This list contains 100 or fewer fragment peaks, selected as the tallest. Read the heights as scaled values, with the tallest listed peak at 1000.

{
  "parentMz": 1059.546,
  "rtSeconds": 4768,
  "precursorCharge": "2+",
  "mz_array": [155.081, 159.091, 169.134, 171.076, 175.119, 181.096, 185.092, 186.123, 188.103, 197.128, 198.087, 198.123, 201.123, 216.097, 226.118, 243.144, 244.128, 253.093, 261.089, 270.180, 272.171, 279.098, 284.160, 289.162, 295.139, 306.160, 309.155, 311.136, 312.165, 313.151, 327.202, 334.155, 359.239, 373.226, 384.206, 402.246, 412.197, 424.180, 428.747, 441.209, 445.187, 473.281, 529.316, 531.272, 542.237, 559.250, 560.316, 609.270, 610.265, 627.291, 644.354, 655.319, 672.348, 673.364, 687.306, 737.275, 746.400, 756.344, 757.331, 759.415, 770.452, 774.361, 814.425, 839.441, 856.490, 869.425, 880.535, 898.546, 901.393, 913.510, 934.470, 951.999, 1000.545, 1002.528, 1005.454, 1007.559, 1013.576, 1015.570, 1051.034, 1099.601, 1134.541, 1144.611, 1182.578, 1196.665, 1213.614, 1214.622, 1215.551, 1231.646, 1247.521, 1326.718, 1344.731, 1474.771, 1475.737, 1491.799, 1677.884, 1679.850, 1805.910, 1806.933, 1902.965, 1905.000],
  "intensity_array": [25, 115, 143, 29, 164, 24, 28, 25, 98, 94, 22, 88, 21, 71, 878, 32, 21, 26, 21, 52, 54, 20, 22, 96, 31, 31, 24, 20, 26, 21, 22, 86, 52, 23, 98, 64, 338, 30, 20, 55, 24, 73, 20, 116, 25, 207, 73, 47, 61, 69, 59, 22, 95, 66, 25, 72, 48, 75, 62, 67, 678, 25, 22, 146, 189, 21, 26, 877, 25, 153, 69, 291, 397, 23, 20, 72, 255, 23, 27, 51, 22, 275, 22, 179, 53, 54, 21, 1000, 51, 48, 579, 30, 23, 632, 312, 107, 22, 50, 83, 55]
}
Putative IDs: {"NTPQWFIAM(ox)DKPLASGGRL": "98%"}
Chemical formula: C95H148N26O27S; Monoisotopic mass: 2117.0728 Da; Bond coverage: 12 of 18; From protein: Isoleucine--tRNA ligase (ileS, A0A1I7NLR8); Specificity: one end was not made by the enzyme; Order not fixed by the main ion series: A8-M9, P12-L13, A14-S15, G16-L19
Identified fragments: 159.091 W immonium, 188.103 a2, 198.087 b2-18, 198.123 internal-PQ-28, 216.097 b2, 226.118 internal-PQ, 244.128 internal-DK, 295.139 b3-18, 306.160 internal-WF-28, 313.151 b3, 334.155 internal-WF, 402.246 y4, 412.197 internal-PQW, 424.180 b4-17, 441.209 b4, 560.316 y6, 610.265 b5-17, 627.291 b5, 672.348 internal-PQWFI, 746.400 y14(2+), 756.344 b6-18, 757.331 b6-17, 770.452 y8, 774.361 b6, 839.441 y15(2+), 869.425 b7-18, 880.535 y9-18, 898.546 y9, 951.999 y17(2+), 1002.528 y18(2+), 1013.576 y10, 1051.034 prec-17(2+), 1214.622 y12-17, 1231.646 y12, 1326.718 y13-18, 1344.731 y13, 1474.771 y14-17, 1491.799 y14, 1677.884 y15

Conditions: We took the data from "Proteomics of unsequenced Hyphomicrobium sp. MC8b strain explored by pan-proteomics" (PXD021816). The sample was obtained from Hyphomicrobium sp. MC8b. Cell pellets lysed in LDS buffer with bead beating; short SDS-PAGE, single gel band in-gel trypsin digestion; nanoLC C18 90-min gradient on Q Exactive HF, Top20 data-dependent HCD, label-free quantification. The sample: strain: MC8b; material: cells; medium: mineral minimal medium; time: exponential phase; genome: PRJEB40967. Protease for the digest: trypsin. Instrument of acquisition: Q Exactive HF.